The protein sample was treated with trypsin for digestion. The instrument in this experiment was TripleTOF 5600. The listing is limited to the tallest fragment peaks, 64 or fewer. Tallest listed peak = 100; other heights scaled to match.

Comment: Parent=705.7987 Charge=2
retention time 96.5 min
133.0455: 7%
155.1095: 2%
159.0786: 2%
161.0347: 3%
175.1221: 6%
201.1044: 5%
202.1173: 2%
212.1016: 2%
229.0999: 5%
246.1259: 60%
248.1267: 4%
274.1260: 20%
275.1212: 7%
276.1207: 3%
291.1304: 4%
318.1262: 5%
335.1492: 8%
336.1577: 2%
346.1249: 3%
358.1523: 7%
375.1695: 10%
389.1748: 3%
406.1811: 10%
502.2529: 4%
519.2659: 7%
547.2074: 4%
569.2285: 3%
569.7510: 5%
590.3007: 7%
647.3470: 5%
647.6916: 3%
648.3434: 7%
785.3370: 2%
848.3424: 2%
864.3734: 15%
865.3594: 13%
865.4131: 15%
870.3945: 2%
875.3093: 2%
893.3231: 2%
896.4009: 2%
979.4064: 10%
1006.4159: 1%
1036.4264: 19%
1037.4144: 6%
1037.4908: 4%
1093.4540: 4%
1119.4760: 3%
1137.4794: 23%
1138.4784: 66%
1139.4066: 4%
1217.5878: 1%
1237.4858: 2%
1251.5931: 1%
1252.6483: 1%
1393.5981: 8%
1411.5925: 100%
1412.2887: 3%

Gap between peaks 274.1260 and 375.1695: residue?
Observed 101.0435, residue mass 101.0477, matched to threonine (T).

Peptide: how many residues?
The peptide has 13 residues.

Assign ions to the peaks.
175.1221 (y1) | 335.1492 (y2) | 406.1811 (y3) | 519.2659 (y4) | 590.3007 (y5) | 864.3734 (y8) | 979.4064 (y9) | 1036.4264 (y10) | 1137.4794 (y11) | 274.1260 (b2) | 375.1695 (b3) | 547.2074 (b5) | 318.1262 (y2-NH3) | 502.2529 (y4-NH3) | 1119.4760 (y11-H2O) | 133.0455 (a1) | 246.1259 (a2)

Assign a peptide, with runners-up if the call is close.
C[Carbamidomethyl]ITGDC[Carbamidomethyl]GGALAC[Carbamidomethyl]R, 99%

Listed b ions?
b2, b3 and b5.

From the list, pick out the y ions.
y1, y2, y3, y4, y5, y8, y9, y10 and y11.

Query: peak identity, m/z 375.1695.
At m/z 375.1695 the ion is b3, which denotes the first 3 residues (CIT), charge 1+.

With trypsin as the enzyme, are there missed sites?
No missed cleavages.